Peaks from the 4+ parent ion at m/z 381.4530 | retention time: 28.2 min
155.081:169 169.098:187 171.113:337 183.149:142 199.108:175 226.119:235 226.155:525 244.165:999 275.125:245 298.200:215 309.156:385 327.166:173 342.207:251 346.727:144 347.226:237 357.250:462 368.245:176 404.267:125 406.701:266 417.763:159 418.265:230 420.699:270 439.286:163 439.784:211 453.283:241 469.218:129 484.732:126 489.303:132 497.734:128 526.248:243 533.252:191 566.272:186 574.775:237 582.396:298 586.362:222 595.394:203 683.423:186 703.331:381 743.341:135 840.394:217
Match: PPSFHHHPGATLPK, probability 99%
Molecular formula: C71H103N21O17
Theoretical neutral mass: 1521.7841 Da
Intensity explained: 49%
Backbone bonds with an ion: 8 of 13
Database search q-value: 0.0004
Taxon: Cupriavidus metallidurans
Peptide ends: one end was not made by the enzyme
Order taken from the database: P1-H5, P13-K14
Fragment ions:
- y2, 244.165
- y2-H2O, 226.155
- y3, 357.250
- b6, 703.331
- b7^2, 420.699
- y7^2, 342.207
- b11-H2O^2, 574.775
- int PGA, 226.119
- y6, 586.362
- b7, 840.394
- b10^2, 533.252
- b5, 566.272
- int PGAT, 327.166
- int PSFHHH, 743.341
- int PSFH, 469.218
- b9^2, 497.734

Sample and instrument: Sampled organism(s): Cupriavidus metallidurans CH34. Conditions of this sample: medium: Tris-buffered mineral salt medium with sodium gluconate. The protease used was trypsin. Spectra from Orbitrap Exploris 480, fragmentation method HCD.